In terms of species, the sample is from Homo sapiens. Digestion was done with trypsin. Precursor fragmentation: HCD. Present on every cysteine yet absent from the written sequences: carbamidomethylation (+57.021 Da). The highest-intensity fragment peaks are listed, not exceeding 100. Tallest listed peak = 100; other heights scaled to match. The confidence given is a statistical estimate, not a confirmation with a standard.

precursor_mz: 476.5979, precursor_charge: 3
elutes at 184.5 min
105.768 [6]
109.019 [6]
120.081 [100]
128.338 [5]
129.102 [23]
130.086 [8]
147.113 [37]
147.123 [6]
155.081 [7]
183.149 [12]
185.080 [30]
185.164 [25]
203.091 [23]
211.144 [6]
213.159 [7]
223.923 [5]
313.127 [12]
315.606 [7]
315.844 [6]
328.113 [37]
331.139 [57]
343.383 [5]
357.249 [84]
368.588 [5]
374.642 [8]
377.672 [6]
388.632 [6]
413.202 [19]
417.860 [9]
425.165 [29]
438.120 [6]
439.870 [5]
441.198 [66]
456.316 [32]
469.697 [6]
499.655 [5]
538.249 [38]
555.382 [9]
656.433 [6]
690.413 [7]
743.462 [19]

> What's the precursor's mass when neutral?
Neutral mass = 3 × (m/z − 1.00728) = 1426.772 Da.

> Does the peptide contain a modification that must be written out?
None.

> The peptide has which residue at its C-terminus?
Lysine (K).

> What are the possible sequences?
- PDDLPFSTVVPLK (confidence 0.99)

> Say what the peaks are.
120.081 [immonium F], 357.249 [y3], 441.198 [b4], 538.249 [b5], 328.113 [b3], 147.113 [y1], 456.316 [y4], 129.102 [y1-H2O], 743.462 [y7], 413.202 [a4], 183.149 [internal LP-CO], 555.382 [y5], 130.086 [y1-NH3], 656.433 [y6], 211.144 [internal LP]

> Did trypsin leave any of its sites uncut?
No, none.

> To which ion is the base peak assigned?
The signal at m/z 120.081 corresponds to immonium F, namely the immonium ion of phenylalanine.